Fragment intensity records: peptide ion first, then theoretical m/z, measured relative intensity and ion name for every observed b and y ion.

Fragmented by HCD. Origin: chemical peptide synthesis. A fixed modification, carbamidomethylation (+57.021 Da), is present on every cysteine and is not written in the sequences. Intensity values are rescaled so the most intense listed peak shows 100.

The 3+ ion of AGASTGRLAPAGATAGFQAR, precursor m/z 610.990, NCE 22
578.305 -- 100 y5
523.773 -- 52 y11²⁺
649.342 -- 47 y6
541.291 -- 44 b13²⁺
785.426 -- 42 b9
591.815 -- 38 b14²⁺
750.389 -- 29 y7
505.773 -- 26 b12²⁺
521.283 -- 17 y4
375.698 -- 17 y7²⁺
477.262 -- 15 b11²⁺
393.217 -- 15 b9²⁺
878.448 -- 13 y9
627.333 -- 13 b15²⁺
816.434 -- 12 y17²⁺
772.918 -- 10 y16²⁺
441.743 -- 10 b10²⁺
722.394 -- 9 y15²⁺
1046.538 -- 9 y11
1081.575 -- 9 b13
655.844 -- 8 b16²⁺
953.516 -- 6 b11
714.389 -- 6 b8
374.215 -- 6 y3
200.103 -- 5 b3
821.426 -- 5 y8
1010.538 -- 5 b12
949.485 -- 4 y10
246.156 -- 4 y2
325.174 -- 4 y6²⁺
287.135 -- 4 b4
129.066 -- 3 b2
559.291 -- 3 y12²⁺
851.953 -- 3 y18²⁺
880.464 -- 3 y19²⁺
411.217 -- 3 y8²⁺
357.698 -- 3 b8²⁺
601.305 -- 2 b7
175.119 -- 2 y1
388.183 -- 2 b5
439.728 -- 2 y9²⁺
729.378 -- 2 b17²⁺
793.408 -- 1 b18²⁺
1182.623 -- 1 b14
301.156 -- 1 b7²⁺
882.479 -- 1 b10
828.926 -- 1 b19²⁺
261.145 -- 1 y4²⁺
693.884 -- 1 y14²⁺
289.656 -- 1 y5²⁺
1310.681 -- 1 b16
475.246 -- 1 y10²⁺
615.833 -- 1 y13²⁺

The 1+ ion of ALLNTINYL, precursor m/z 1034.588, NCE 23
903.493 -- 100 b8
626.387 -- 59 b6
513.303 -- 55 b5
740.430 -- 35 b7
737.383 -- 16 y6
850.467 -- 14 y7
623.340 -- 12 y5
412.255 -- 10 b4
522.292 -- 8 y4
409.208 -- 7 y3
298.213 -- 6 b3
295.165 -- 2 y2

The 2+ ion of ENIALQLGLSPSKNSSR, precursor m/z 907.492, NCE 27
1032.543 -- 100 y10
1145.627 -- 56 y11
862.438 -- 50 y8
775.406 -- 48 y7
1273.686 -- 48 y12
729.407 -- 29 y14²⁺
428.214 -- 23 b4
1386.770 -- 22 y13
693.889 -- 18 y13²⁺
357.177 -- 18 b3
782.441 -- 17 b7
244.093 -- 17 b2
975.522 -- 15 y9
541.298 -- 14 b5
637.347 -- 14 y12²⁺
669.357 -- 14 b6
1457.807 -- 13 y14
785.949 -- 12 y15²⁺
842.971 -- 10 y16²⁺
839.462 -- 9 b8
952.546 -- 6 b9
463.226 -- 6 y4
1039.578 -- 5 b10
175.119 -- 5 y1
349.183 -- 4 y3
573.317 -- 3 y11²⁺
1639.865 -- 2 b16
262.151 -- 2 y2

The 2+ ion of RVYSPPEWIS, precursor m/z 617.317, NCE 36
829.420 -- 100 b7
1015.500 -- 28 b8
506.272 -- 16 b4
219.134 -- 5 y2
302.166 -- 3 b5²⁺
508.253 -- 3 b8²⁺
419.240 -- 2 b3
728.361 -- 2 y6
350.692 -- 1 b6²⁺
603.325 -- 1 b5
700.378 -- 1 b6
106.050 -- 1 y1
564.795 -- 1 b9²⁺
415.214 -- 1 b7²⁺
256.177 -- 1 b2

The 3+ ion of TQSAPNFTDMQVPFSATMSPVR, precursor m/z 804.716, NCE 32
1092.551 -- 100 y10
230.114 -- 27 b2
848.429 -- 22 y8
175.119 -- 21 y1
962.421 -- 20 b9
995.498 -- 15 y9
761.397 -- 11 y7
317.146 -- 8 b3
458.272 -- 8 y4
599.278 -- 8 b6
1191.619 -- 7 y11
783.376 -- 5 y14²⁺
371.240 -- 5 y3
746.347 -- 5 b7